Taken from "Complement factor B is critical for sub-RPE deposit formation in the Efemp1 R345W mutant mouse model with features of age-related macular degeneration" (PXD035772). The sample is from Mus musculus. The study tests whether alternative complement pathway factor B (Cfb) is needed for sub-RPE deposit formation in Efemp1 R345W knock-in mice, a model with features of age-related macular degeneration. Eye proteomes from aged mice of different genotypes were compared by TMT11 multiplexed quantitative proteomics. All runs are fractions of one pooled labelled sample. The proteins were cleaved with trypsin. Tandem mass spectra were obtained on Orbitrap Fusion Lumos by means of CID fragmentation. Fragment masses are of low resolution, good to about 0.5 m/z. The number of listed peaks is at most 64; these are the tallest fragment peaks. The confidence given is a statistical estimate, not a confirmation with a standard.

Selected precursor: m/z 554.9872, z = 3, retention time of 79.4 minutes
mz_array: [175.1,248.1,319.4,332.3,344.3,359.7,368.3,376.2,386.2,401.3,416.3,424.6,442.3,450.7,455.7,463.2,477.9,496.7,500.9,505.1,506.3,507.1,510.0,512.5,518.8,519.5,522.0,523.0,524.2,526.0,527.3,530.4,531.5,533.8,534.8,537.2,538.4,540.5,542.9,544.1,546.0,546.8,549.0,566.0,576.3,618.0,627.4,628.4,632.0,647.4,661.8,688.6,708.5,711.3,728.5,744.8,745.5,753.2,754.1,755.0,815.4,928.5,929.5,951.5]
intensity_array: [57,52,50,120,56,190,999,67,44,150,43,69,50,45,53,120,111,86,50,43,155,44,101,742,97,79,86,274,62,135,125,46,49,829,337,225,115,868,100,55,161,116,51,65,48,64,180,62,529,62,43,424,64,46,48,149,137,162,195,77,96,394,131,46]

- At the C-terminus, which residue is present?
  R, arginine.

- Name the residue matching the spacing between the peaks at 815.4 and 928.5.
  The interval measures 113.1 and matches leucine or isoleucine (L/I), residue mass 113.1.

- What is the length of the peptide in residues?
  The peptide has 12 residues.

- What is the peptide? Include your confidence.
  (tmt)-RHPDLSTPELLR
Posterior probability: 0.99

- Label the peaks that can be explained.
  {"175.1": "y1", "368.3": "b4++", "386.2": "b1", "401.3": "y3", "506.3": "b2-NH3", "507.1": "b2-NH3 isotope", "510.0": "b7-H2O++", "518.8": "b7++", "530.4": "y4", "627.4": "y5", "628.4": "y5 isotope", "632.0": "b9++", "688.6": "b10++", "728.5": "y6", "744.8": "b11++", "815.4": "y7", "928.5": "y8", "929.5": "y8 isotope"}

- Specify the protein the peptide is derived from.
  Afamin (Afm, O89020), residues 361 to 372.